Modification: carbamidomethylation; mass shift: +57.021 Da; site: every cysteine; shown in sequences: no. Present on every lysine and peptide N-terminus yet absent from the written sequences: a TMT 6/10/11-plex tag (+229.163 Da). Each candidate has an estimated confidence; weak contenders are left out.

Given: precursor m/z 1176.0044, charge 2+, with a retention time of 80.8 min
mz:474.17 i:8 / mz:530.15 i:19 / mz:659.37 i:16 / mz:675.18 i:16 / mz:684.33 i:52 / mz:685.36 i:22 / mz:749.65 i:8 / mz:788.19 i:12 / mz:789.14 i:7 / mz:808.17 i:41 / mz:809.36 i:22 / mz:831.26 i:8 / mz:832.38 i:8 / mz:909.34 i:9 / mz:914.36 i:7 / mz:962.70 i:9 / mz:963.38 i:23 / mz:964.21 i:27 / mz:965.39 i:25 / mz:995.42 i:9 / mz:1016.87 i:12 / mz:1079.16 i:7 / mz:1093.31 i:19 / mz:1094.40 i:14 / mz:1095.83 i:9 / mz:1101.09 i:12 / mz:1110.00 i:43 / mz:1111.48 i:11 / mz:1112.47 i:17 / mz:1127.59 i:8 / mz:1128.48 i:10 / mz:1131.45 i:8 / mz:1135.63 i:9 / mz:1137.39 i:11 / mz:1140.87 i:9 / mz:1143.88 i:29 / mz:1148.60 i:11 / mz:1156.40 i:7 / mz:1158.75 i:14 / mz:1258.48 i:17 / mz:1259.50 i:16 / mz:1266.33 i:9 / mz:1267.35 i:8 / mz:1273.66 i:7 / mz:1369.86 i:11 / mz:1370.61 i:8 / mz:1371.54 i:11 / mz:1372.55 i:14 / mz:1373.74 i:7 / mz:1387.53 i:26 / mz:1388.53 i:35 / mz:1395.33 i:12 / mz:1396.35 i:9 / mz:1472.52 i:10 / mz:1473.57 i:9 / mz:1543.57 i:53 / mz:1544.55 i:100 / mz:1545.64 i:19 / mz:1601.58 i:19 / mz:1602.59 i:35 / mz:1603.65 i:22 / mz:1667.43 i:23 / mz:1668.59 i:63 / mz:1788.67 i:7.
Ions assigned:
mz,ion
1543.57,b_12
684.33,b_4
808.17,y_6
964.21,y_8
1387.53,b_10
1667.43,y_14
685.36,b_4 M+1
809.36,y_6 M+1
1093.31,y_9
1258.48,b_9
1259.50,b_9 M+1
675.18,y_5-H2O
1111.48,b_8
909.34,b_6
474.17,b_2
1370.61,b_10-NH3
Candidate: EDPLPQDSFEGVDEDEWD
Probability correct: 90%
Next best: none close
Mods: only the fixed ones | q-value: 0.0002 | Residues the ladder does not order: E1-D2, P3-L4, P5-Q6, D7-S8, G11-V12, D13-D18

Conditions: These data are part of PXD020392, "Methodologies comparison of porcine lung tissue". Biological source: Sus scrofa domesticus. Experimental condition: material: lung tissue; tmt mix: control and hydrogen sulfide inhalation lung samples; fraction: fraction 4. Peptides were produced with trypsin as the protease. Recorded with CID fragmentation (instrument: Orbitrap Fusion Lumos). Expect fragment mass errors of up to 0.5 m/z.